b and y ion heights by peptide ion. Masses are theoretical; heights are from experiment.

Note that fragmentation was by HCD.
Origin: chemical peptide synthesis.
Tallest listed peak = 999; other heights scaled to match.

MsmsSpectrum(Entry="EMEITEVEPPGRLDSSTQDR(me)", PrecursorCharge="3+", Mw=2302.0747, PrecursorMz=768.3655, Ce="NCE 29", m_z=[189.135, 261.090, 390.133, 503.217, 623.313, 671.839, 707.332, 733.307, 736.360, 785.895, 850.416, 900.940, 957.482, 1022.003], I=[40, 80, 180, 40, 60, 909, 50, 10, 340, 320, 380, 999, 280, 230], ann=["y1", "b2", "b3", "b4", "y11++", "y12++", "y6", "b6", "y13++", "y14++", "y15++", "y16++", "y17++", "y18++"])

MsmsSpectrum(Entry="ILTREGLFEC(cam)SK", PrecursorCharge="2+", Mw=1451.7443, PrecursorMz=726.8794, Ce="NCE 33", m_z=[147.113, 227.175, 234.145, 394.175, 484.324, 523.218, 530.295, 563.271, 613.367, 613.795, 670.337, 783.472, 840.392, 930.541, 969.435, 1059.583, 1219.614, 1226.583, 1306.646, 1339.667], I=[789, 220, 669, 729, 90, 210, 70, 70, 60, 160, 250, 440, 60, 440, 90, 999, 260, 240, 230, 60], ann=["y1", "b2", "y2", "y3", "b4", "y4", "b9++", "y9++", "b5", "y10++", "y11++", "b7", "y7", "b8", "y8", "b9", "b10", "y10", "b11", "y11"])

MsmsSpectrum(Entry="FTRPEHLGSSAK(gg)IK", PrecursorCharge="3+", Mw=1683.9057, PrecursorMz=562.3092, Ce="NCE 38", m_z=[147.113, 249.123, 260.197, 316.164, 384.693, 405.224, 441.235, 469.746, 502.277, 502.335, 513.262, 527.804, 556.778, 573.372, 592.296, 631.320, 640.852, 660.404, 713.365, 747.436, 768.379, 769.907, 804.457, 881.463, 917.541, 938.484, 1183.585], I=[170, 40, 100, 20, 679, 150, 80, 110, 40, 160, 60, 30, 40, 110, 40, 999, 20, 130, 30, 220, 949, 30, 679, 40, 130, 20, 50], ann=["y1", "b2", "y2", "b5++", "b6++", "b3", "b7++", "b8++", "b4", "y3", "b9++", "y9++", "b10++", "y4", "b11++", "b5", "y11++", "y5", "b12++", "y6", "b6", "b13++", "y7", "b7", "y8", "b8", "b11"])

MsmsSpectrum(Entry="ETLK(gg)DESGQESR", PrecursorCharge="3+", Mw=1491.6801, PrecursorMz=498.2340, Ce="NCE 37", m_z=[175.119, 231.098, 262.151, 391.194, 519.252, 576.274, 663.306, 792.348, 907.375, 1149.513], I=[310, 80, 649, 659, 370, 999, 839, 270, 460, 80], ann=["y1", "b2", "y2", "y3", "y4", "y5", "y6", "y7", "y8", "y9"])

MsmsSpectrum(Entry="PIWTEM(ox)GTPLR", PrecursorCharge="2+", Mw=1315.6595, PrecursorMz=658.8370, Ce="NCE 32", m_z=[175.119, 211.144, 288.203, 385.256, 397.223, 486.303, 498.271, 543.325, 553.769, 610.311, 690.360, 819.403, 920.451, 1106.530, 1219.614], I=[162, 837, 13, 391, 189, 67, 95, 310, 81, 13, 243, 324, 621, 999, 122], ann=["y1", "b2", "y2", "y3", "b3", "y4", "b4", "y5", "y9++", "y10++", "y6", "y7", "y8", "y9", "y10"])

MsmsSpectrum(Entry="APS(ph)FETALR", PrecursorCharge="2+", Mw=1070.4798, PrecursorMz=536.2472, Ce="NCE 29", m_z=[169.097, 175.119, 288.203, 336.096, 359.240, 460.288, 500.729, 589.330, 612.207, 736.399, 903.397], I=[230, 120, 50, 70, 100, 450, 999, 400, 20, 340, 250], ann=["b2", "y1", "y2", "b3", "y3", "y4", "y8++", "y5", "b5", "y6", "y7"])

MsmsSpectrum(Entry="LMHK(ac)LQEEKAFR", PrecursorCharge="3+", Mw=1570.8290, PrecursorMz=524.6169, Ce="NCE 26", m_z=[175.119, 245.132, 261.163, 322.187, 325.685, 382.191, 393.224, 454.235, 510.777, 521.319, 552.296, 595.830, 650.362, 664.359, 665.380, 729.880, 779.405, 793.439, 907.463, 922.482, 1020.547, 1051.524], I=[25, 51, 25, 25, 76, 101, 101, 38, 114, 76, 51, 417, 51, 999, 63, 177, 63, 25, 38, 51, 38, 25], ann=["y1", "b2", "y4++", "y2", "y5++", "b3", "y3", "y7++", "y8++", "y4", "b4", "y9++", "y5", "y10++", "b5", "y11++", "y6", "b6", "y7", "b7", "y8", "b8"])

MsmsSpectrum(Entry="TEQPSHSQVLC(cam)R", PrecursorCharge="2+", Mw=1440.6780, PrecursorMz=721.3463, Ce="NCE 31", m_z=[175.119, 231.098, 335.150, 359.156, 448.234, 450.229, 493.745, 542.272, 547.302, 675.361, 762.393, 899.452, 986.484, 1083.536], I=[110, 190, 70, 100, 80, 170, 80, 460, 60, 100, 320, 120, 160, 999], ann=["y1", "b2", "y2", "b3", "y3", "y7++", "y8++", "y9++", "y4", "y5", "y6", "y7", "y8", "y9"])

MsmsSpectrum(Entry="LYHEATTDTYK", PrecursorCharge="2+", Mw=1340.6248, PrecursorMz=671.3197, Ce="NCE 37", m_z=[147.113, 277.155, 310.176, 411.224, 414.214, 466.211, 526.251, 533.246, 543.256, 614.293, 614.778, 627.298, 715.341, 728.346, 799.383, 816.389, 928.426, 931.416, 1032.463, 1065.485, 1228.548], I=[879, 30, 659, 639, 919, 30, 220, 999, 300, 190, 70, 250, 70, 320, 839, 20, 879, 120, 40, 270, 30], ann=["y1", "b2", "y2", "y3", "b3", "b8++", "y4", "y9++", "b4", "b5", "y10++", "y5", "b6", "y6", "y7", "b7", "y8", "b8", "b9", "y9", "y10"])